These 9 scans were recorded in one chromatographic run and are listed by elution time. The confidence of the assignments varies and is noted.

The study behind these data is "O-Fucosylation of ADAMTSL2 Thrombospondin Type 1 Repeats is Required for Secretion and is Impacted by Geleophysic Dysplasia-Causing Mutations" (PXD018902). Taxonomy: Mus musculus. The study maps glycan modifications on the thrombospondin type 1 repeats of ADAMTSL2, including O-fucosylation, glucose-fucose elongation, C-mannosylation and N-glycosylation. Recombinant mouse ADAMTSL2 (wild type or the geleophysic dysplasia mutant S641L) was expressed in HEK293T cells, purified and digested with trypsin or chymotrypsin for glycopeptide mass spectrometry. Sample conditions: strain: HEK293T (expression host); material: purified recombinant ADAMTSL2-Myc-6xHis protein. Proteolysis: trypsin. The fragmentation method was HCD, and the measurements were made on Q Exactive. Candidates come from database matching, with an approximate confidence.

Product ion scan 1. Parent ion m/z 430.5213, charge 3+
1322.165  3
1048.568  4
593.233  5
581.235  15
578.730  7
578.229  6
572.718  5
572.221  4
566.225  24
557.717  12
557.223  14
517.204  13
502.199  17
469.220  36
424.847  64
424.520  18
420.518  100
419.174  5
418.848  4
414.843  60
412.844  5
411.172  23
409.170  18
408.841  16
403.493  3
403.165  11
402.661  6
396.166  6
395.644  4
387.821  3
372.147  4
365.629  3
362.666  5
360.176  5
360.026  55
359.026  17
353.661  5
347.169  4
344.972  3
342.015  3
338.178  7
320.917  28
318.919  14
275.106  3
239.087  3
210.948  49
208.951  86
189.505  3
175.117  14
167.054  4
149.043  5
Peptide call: KQGVSPADMYR with a calcium ion in place of two protons (+37.947 Da); the site is not settled - high, 90%
Fragment annotation: 175.117 y1; 338.178 y2; 387.821 y10+++; 395.644 y6++; 402.661 b8-NH3++; 411.172 b8++; 424.520 precursor-H2O+++; 424.847 precursor-NH3+++; 469.220 y3; 517.204 y9++; 572.221 y10-H2O++; 572.718 y10-NH3++; 581.235 y10++

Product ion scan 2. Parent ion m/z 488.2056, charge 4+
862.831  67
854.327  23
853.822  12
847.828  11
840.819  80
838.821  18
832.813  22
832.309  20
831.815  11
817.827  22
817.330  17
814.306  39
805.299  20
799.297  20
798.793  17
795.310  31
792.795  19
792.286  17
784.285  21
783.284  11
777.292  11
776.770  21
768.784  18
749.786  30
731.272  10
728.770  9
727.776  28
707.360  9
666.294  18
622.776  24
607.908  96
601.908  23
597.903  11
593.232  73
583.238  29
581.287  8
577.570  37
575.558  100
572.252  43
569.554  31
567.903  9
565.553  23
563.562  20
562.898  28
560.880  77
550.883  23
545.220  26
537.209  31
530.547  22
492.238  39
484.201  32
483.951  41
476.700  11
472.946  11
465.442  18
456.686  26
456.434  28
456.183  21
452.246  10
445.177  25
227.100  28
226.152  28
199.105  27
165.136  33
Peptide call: KPPEESTC[Carbamidomethyl]FERPC[Carbamidomethyl]FK, carrying a calcium ion in place of two protons (+37.947 Da) at an undetermined site - high, 90%
Fragment annotation: 226.152 b2; 452.246 b4; 456.183 y14++++; 456.434 y14++++ isotope; 456.686 y14++++ 2nd isotope; 483.951 precursor-NH3++++; 484.201 precursor-NH3++++ isotope; 492.238 y7++; 572.252 y8++; 575.558 y13+++; 601.908 b14+++; 607.908 y14+++; 622.776 y9++; 666.294 y10++; 707.360 y5; 749.786 y11++; 805.299 y12-H2O++; 814.306 y12++; 853.822 y13-H2O++; 854.327 y13-NH3++; 862.831 y13++

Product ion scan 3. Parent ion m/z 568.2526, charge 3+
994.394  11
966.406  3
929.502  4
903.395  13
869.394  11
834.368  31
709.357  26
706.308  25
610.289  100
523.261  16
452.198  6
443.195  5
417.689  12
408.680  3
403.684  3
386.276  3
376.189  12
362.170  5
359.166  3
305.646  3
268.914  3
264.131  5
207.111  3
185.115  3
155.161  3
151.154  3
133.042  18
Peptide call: [Carbamidomethyl]-SFREEQC[Carbamidomethyl]VSFNSR - low, 60% or SFRE[Carbamidomethyl]EQC[Carbamidomethyl]VSFNSR - very low, 5% or SFREE[Carbamidomethyl]QC[Carbamidomethyl]VSFNSR - very low, 5%
Same sequence; the site is what is uncertain.
Fragment annotation (best match): 133.042 imm. C(cam); 264.131 a2; 305.646 y5++; 359.166 y3-NH3; 376.189 y3; 408.680 b6-H2O++; 417.689 b6++; 523.261 y4; 610.289 y5; 706.308 b5; 709.357 y6; 834.368 b6; 869.394 y7; 966.406 a7; 994.394 b7

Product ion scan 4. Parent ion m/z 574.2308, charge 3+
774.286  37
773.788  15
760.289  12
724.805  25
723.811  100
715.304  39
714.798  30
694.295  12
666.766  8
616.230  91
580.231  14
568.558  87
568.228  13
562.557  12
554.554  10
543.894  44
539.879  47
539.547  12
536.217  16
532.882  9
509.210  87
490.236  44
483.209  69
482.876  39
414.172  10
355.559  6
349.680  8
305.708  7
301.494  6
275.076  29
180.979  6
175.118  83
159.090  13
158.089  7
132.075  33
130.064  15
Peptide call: unknown

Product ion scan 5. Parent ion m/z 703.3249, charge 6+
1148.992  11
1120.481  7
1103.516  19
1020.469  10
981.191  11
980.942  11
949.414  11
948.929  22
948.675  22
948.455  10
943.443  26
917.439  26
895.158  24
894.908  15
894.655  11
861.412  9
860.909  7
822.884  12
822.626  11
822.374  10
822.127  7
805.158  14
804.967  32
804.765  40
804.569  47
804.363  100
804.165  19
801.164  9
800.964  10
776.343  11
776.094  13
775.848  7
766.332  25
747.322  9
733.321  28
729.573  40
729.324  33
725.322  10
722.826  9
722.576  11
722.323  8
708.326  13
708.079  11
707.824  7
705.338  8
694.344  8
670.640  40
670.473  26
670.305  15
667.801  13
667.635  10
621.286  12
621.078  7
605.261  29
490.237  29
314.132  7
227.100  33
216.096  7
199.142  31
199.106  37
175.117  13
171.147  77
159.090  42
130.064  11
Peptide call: VVPESQC[Carbamidomethyl]QTETKPLAIHPC[Carbamidomethyl]GDKNC[Carbamidomethyl]PAH[Carbamidomethyl]WLAQDWER - very low, 10% or VVPESQC[Carbamidomethyl]QTETKPLAIH[Carbamidomethyl]PC[Carbamidomethyl]GDKNC[Carbamidomethyl]PAHWLAQDWER - very low, 5% or VVPESQC[Carbamidomethyl]QTETKPLAIHPC[Carbamidomethyl]GDK[Carbamidomethyl]NC[Carbamidomethyl]PAHWLAQDWER - very low, 5%
Same sequence; the site is what is uncertain.
Fragment annotation (best match): 159.090 imm. W; 171.147 a2; 175.117 y1; 199.142 b2; 314.132 PES internal; 490.237 y3; 605.261 y4; 670.305 y33^6; 670.473 y33^6 isotope; 670.640 y33^6 2nd isotope; 733.321 y5; 766.332 y18+++; 804.363 y6; 917.439 y7; 943.443 y23+++; 1103.516 y8; 1148.992 y18++

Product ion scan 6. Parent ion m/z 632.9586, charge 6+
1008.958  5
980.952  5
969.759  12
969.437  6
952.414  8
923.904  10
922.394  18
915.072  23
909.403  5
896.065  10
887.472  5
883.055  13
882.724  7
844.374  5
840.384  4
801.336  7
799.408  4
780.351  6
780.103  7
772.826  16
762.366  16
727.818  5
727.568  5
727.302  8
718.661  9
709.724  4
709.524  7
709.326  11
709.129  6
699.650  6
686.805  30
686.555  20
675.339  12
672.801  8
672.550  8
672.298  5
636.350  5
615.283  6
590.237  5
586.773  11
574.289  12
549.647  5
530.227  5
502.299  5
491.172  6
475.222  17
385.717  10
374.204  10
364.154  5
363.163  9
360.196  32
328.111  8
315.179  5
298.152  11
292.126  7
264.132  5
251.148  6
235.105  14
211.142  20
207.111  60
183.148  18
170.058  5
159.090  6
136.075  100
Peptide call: no reliable match

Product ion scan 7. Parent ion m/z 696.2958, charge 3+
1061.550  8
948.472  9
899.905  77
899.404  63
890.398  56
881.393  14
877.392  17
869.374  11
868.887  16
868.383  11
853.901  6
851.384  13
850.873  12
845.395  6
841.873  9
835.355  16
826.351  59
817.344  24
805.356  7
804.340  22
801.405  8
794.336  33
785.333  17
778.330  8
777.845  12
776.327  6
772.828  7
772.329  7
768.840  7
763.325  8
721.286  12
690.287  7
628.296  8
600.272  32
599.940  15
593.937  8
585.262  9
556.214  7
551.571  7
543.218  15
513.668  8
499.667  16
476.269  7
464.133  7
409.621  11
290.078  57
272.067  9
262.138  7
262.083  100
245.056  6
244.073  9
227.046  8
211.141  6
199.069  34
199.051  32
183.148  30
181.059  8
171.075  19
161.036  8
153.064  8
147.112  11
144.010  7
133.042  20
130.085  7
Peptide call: C[Carbamidomethyl]EPIGC[Carbamidomethyl]DGVLFSTHTLDK with a calcium ion in place of two protons (+37.947 Da); the site is not settled - high, 90%
Fragment annotation: 130.085 y1-NH3; 133.042 a1; 147.112 y1; 262.083 a2; 262.138 y2; 272.067 b2-H2O; 290.078 b2; 476.269 y4; 599.940 y16+++; 690.287 precursor-H2O+++; 785.333 y14-H2O++; 794.336 y14++; 801.405 y7; 841.873 y15-H2O++; 850.873 y15++; 890.398 y16-H2O++; 899.404 y16++; 899.905 y16++ isotope; 948.472 y8; 1061.550 y9

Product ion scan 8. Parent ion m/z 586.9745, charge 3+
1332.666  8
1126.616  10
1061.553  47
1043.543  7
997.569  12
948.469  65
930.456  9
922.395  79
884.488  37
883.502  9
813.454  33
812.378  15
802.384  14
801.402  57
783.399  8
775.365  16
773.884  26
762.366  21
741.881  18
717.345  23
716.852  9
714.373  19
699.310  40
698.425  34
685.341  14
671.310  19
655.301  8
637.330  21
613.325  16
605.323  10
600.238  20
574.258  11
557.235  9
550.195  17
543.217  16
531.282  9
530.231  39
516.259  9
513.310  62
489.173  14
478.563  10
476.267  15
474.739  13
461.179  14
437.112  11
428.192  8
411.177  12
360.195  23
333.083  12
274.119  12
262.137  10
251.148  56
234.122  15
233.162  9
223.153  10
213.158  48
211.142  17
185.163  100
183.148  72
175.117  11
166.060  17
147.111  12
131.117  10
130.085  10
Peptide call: LVLC[Carbamidomethyl]M[Oxidation]ELAN[Deamidated]GKPQIR - very high, 99%
Fragment annotation: 175.117 y1; 185.163 a2; 213.158 b2; 437.112 C[Carbamidomethyl]M[Oxidation]E internal; 478.563 y12+++; 513.310 y4; 516.259 y13+++; 550.195 LC[Carbamidomethyl]M[Oxidation]E internal; 637.330 y11++; 685.341 y12-CH4SO++; 698.425 y6; 717.345 y12++; 741.881 y13-CH4SO++; 773.884 y13++; 813.454 y7; 884.488 y8; 997.569 y9; 1126.616 y10

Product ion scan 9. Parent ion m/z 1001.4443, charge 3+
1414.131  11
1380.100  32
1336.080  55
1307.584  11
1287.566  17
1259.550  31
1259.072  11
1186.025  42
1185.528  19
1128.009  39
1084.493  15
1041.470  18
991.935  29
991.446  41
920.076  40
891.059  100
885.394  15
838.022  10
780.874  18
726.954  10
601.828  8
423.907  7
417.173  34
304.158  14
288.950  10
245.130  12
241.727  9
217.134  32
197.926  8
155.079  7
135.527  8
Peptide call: MLSPGFDSSVYSD[Carbamidomethyl]LC[Carbamidomethyl]EATEAVRPEER - very low, 10% or MLSPGFDSSVYSDLC[Carbamidomethyl]EATEAVRPE[Carbamidomethyl]ER - very low, 10% or MLSPGFDSSVYSDLC[Carbamidomethyl]EATE[Carbamidomethyl]AVRPEER - very low, 10% or MLSPGFDSSVYSDLC[Carbamidomethyl]E[Carbamidomethyl]ATEAVRPEER - very low, 5%
Same sequence; the site is what is uncertain.
Fragment annotation (best match): 217.134 a2; 245.130 b2; 304.158 y2; 417.173 PGFD internal; 891.059 y23+++; 920.076 y24+++; 991.446 y16++; 1084.493 y18++; 1128.009 y19++; 1185.528 y20++; 1186.025 y20++ isotope; 1259.072 y21++; 1287.566 y22++; 1336.080 y23++